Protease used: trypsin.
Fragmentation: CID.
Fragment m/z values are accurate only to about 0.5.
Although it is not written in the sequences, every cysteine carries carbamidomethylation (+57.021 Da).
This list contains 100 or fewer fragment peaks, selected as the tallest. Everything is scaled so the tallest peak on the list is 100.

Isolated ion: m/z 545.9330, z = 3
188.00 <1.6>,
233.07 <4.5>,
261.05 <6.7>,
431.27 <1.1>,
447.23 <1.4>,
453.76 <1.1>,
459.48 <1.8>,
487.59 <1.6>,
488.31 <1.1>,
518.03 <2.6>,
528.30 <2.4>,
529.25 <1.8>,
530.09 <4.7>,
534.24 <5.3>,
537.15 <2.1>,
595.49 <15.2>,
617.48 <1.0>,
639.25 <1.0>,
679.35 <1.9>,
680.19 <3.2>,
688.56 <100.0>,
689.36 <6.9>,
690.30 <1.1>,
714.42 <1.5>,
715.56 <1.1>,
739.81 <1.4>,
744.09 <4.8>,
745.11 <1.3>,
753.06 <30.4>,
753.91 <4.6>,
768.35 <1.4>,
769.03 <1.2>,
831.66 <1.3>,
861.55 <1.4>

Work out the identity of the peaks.
| m/z | ion |
|---|---|
| 688.56 | y11++ |
| 753.06 | y12++ |
| 595.49 | y10++ |
| 261.05 | b2 |
| 534.24 | b4 |
| 744.09 | y12-H2O++ |
| 714.42 | y6 |

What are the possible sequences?
MEWSQIFHDITTK - almost certain, 99%

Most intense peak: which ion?
The m/z 688.56 peak is y11++, meaning the last 11 residues (WSQIFHDITTK), charge 2+.

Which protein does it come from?
Uracil-DNA glycosylase (ung, A6QEN4), residues 1 to 13.

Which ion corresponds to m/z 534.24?
m/z 534.24 is assigned as b4, that is, the first 4 residues (MEWS), charge 1+.

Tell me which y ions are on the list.
y6, y10, y11 and y12.